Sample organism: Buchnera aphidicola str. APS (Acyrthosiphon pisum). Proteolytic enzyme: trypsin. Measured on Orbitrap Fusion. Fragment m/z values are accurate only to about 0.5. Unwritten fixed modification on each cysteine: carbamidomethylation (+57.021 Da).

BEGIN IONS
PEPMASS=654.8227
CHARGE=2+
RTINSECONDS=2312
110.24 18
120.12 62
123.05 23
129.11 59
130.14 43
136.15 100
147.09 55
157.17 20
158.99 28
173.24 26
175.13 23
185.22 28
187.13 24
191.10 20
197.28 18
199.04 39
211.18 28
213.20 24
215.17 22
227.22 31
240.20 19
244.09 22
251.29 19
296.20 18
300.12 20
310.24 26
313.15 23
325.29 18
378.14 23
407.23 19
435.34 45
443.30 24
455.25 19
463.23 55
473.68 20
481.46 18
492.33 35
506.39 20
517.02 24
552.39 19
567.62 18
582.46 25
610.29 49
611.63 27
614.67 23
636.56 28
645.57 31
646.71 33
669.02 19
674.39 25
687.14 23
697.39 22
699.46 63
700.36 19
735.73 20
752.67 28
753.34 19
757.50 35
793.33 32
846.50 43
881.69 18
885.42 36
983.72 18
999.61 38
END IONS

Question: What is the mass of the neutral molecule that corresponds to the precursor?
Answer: It comes to 1307.631 Da, via (m/z − 1.00728) × 2.

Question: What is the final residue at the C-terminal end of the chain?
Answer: K, that is, lysine.

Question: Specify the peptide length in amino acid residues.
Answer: Peptide length = 10 residues.

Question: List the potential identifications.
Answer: [Gln->pyro-Glu]-QITHFFQNYK [99%]

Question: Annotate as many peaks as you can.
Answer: 147.09 (y1 +K) | 310.24 (y2 +Y) | 552.39 (y4 +QN) | 699.46 (y5 +F) | 846.50 (y6 +F) | 983.72 (y7 +H) | 492.33 (y7 2+) | 463.23 (b4) | 610.29 (b5 +F) | 757.50 (b6 +F) | 885.42 (b7 +Q) | 999.61 (b8 +N) | 129.11 (y1-H2O) | 407.23 (y3-NH3) | 197.28 (a2) | 645.57 (precursor-H2O 2+) | 646.71 (precursor-NH3 2+) | 110.24 (H immonium) | 120.12 (F immonium) | 136.15 (Y immonium) | 700.36 (y5 M+1)

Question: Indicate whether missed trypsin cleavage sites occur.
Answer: It has none.

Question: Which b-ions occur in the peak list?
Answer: b4, b5, b6, b7 and b8.

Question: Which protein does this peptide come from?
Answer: Inorganic pyrophosphatase (ppa, P57190), residues 134 to 143.